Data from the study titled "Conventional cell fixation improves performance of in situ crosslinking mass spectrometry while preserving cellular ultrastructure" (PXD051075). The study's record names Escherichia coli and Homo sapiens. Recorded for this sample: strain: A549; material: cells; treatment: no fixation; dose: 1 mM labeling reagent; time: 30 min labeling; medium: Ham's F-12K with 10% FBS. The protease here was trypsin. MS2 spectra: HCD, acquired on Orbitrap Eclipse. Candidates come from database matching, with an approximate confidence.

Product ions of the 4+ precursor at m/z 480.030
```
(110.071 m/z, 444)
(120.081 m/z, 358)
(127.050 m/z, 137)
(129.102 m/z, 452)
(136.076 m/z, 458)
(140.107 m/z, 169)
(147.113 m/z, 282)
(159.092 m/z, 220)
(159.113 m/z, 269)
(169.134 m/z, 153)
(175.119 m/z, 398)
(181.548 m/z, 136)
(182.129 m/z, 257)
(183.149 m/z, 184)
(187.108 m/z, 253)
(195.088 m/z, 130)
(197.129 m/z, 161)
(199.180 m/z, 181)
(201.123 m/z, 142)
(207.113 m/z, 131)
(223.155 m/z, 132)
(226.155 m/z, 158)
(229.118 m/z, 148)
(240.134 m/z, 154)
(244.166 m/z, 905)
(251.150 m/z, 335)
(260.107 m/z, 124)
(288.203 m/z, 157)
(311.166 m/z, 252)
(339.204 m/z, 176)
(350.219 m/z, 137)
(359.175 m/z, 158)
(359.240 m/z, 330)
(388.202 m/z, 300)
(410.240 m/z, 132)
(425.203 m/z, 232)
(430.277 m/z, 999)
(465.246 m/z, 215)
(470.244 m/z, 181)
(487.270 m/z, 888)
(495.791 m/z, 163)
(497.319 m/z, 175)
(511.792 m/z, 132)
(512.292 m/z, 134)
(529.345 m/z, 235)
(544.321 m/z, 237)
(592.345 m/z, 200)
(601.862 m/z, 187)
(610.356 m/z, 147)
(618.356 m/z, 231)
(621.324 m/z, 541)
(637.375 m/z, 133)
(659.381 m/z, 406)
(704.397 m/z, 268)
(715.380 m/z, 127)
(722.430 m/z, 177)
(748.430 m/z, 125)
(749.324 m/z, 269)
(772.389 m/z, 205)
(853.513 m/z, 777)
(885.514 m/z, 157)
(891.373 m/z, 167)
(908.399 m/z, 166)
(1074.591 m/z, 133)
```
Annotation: 110.071 immonium H, 120.081 b2-H2O²⁺, 129.102 y1-H2O, 147.113 y1, 226.155 y2-H2O, 240.134 b2-NH3, 244.166 y2, 339.204 int. PGK(prop), 350.219 int. VLH, 359.175 int. QMV, 388.202 b3, 410.240 int. PGK(prop)A, 465.246 int. DVLH, 470.244 b4-NH3, 487.270 b4, 495.791 y9²⁺, 601.862 y11²⁺, 610.356 int. PGK(prop)ATV, 659.381 y12²⁺, 715.380 b6, 853.513 y8
Call: KQMVIDVLHPGK(prop)ATVPK (75%)